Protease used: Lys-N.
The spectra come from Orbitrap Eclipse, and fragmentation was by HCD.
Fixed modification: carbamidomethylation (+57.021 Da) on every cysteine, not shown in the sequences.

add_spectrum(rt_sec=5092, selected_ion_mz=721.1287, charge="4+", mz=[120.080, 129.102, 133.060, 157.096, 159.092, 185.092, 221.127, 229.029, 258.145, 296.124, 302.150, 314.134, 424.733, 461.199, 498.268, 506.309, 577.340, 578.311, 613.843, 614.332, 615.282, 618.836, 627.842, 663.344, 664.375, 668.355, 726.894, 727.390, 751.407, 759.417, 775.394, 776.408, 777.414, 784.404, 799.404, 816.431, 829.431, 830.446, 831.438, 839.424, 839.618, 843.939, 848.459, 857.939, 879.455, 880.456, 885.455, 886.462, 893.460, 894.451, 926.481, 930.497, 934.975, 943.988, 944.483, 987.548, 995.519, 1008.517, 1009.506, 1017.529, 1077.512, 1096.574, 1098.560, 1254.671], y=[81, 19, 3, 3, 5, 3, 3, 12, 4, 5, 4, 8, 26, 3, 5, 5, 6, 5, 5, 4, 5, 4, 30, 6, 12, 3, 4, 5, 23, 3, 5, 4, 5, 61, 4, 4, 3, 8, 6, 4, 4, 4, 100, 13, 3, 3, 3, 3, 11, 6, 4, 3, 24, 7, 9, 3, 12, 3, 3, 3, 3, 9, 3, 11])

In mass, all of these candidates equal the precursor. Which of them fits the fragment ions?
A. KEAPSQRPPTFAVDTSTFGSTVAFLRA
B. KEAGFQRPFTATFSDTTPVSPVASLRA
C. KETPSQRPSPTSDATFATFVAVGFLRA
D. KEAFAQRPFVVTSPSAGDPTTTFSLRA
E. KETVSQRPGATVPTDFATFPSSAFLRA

The peptide is KETVSQRPGATVPTDFATFPSSAFLRA (E). Matched ions (b and y): 5 for A, 2 for B, 3 for C, 3 for D and 20 for E.

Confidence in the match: fairly confident, 90%
Peak labels:
* 506.309 = y4
* 577.340 = y5
* 664.375 = y6
* 751.407 = y7
* 848.459 = y8
* 424.733 = y8(2+)
* 995.519 = y9
* 498.268 = y9(2+)
* 1096.574 = y10
* 258.145 = b2
* 578.311 = b11(2+)
* 1254.671 = b12
* 627.842 = b12(2+)
* 726.894 = b14(2+)
* 784.404 = b15(2+)
* 857.939 = b16(2+)
* 893.460 = b17(2+)
* 943.988 = b18(2+)
* 1017.529 = b19(2+)
* 879.455 = b25(3+)
* 830.446 = y8-H2O
* 831.438 = y8-NH3
* 618.836 = b12-H2O(2+)
* 775.394 = b15-H2O(2+)
* 934.975 = b18-H2O(2+)
* 1008.517 = b19-H2O(2+)
* 157.096 = int. PS-CO
* 185.092 = int. PS
* 296.124 = int. PTD-H2O
* 314.134 = int. PTD
* 461.199 = int. PTDF
* 120.080 = immonium F
* 727.390 = b14(2+) iso1
* 944.483 = b18(2+) iso1